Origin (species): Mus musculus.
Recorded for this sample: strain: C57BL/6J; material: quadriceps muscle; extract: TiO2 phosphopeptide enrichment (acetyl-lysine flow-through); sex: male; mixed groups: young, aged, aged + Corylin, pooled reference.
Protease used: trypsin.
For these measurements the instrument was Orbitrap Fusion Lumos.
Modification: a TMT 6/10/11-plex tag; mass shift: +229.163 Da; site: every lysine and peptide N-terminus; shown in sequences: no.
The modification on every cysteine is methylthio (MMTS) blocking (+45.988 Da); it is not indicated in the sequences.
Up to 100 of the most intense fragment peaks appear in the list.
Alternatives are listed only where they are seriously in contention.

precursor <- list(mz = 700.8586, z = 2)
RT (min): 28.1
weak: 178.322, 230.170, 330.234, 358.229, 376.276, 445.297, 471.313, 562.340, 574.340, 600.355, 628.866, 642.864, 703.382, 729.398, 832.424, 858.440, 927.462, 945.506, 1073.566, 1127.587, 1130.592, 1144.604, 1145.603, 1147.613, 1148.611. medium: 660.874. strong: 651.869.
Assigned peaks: 651.869 = precursor-H3PO4++, 230.170 = tag ion, 358.229 = b(1), 945.506 = y(6)-H3PO4, 376.276 = y(1), 600.355 = b(3), 832.424 = y(5)-H3PO4, 471.313 = b(2), 729.398 = b(4), 703.382 = y(4)-H3PO4, 858.440 = b(5), 927.462 = b(6)-H3PO4, 574.340 = y(3)-H3PO4, 330.234 = a(1), 445.297 = y(2)-H3PO4
Candidates:
* QLEEES[Phospho]K | 99%
Chemical formula: C51[13C]8H100N11[15N]2O23P; Theoretical neutral mass: 1399.7002 Da; Matched intensity: 72%; Neutral mass: 1399.703 Da